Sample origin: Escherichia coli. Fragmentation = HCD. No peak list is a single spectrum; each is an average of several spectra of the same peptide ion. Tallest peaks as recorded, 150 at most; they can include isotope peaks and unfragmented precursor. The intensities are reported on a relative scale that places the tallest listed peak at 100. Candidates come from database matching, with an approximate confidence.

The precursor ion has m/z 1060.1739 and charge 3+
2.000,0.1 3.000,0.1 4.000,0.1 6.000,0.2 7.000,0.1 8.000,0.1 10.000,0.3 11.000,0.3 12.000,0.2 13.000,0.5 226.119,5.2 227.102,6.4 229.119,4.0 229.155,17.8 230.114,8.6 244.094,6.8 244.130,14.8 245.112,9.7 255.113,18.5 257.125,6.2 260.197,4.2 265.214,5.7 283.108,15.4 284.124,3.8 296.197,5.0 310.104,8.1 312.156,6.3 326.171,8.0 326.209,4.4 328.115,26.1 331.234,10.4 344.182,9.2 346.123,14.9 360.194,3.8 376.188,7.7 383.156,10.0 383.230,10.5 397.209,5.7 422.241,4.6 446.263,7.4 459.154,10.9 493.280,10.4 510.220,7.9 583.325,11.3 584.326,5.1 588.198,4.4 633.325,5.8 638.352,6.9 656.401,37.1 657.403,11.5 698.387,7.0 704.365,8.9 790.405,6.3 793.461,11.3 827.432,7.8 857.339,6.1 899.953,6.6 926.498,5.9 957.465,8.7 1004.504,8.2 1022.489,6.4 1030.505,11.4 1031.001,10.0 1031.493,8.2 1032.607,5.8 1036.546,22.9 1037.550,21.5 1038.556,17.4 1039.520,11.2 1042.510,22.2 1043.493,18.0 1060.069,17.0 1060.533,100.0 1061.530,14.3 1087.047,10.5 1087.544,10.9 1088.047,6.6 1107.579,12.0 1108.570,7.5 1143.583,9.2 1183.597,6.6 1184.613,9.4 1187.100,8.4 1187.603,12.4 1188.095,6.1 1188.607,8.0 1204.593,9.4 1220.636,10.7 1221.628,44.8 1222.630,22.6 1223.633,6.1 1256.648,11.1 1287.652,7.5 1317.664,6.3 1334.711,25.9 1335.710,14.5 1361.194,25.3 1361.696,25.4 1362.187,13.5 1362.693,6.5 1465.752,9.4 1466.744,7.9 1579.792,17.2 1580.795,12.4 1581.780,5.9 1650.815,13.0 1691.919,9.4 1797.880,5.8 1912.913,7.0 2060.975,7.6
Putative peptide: ESEMESLSLLFDFANMINANEHPIDALK
Reliability: 99%
Other possibilities: none found
Mods: none
Elemental formula: C139H216N34O47S2
Monoisotopic mass: 3177.4999 Da
Matched intensity: 48%
Cleavages seen: 19 of 27
From protein: Uncharacterized protein YihM (yihM, P32134)
Protein positions: 167-194
Protein's organism: Escherichia coli
Order not shown by the fragments: E1-E3, M4-L7, N20-E21, P23-I24, L27-K28
Fragment ions: 1221.628: y11+, 656.401: y6+, 328.115: b3-H2O+, 1334.711: y12+, 1036.546: y9+, 1222.630: y11+ isotope, 1037.550: y9+ isotope, 1038.556: y9+ 2nd isotope, 1579.792: y14+, 346.123: b3+, 1335.710: y12+ isotope, 1650.815: y15+, 1580.795: y14+ isotope, 1187.603: y21++ isotope, 1107.579: y10+, 657.403: y6+ isotope, 1030.505: y18++, 793.461: y7+, 459.154: b4-H2O+, 1087.544: y19++ isotope, 1087.047: y19++, 331.234: y3+, 1031.001: y18++ isotope, 1465.752: y13+, 1204.593: y11-NH3+, 1143.583: y20++, 1187.100: y21++, 1031.493: y18++ 2nd isotope, 1188.607: y21++ 3rd isotope, 326.171: int(PID), 1466.744: y13+ isotope, 376.188: int(LFD), 1108.570: y10+ isotope, 446.263: y4+, 1912.913: y17+, 244.094: int(NE), 1088.047: y19++ 2nd isotope, 1317.664: y12-NH3+, 790.405: y14++, 1188.095: y21++ 2nd isotope, 1223.633: y11+ 2nd isotope, 1581.780: y14+ 2nd isotope, 1797.880: y16+, 397.209: int(PIDA), 588.198: b5-H2O+, 260.197: y2+, 229.119: int(ID)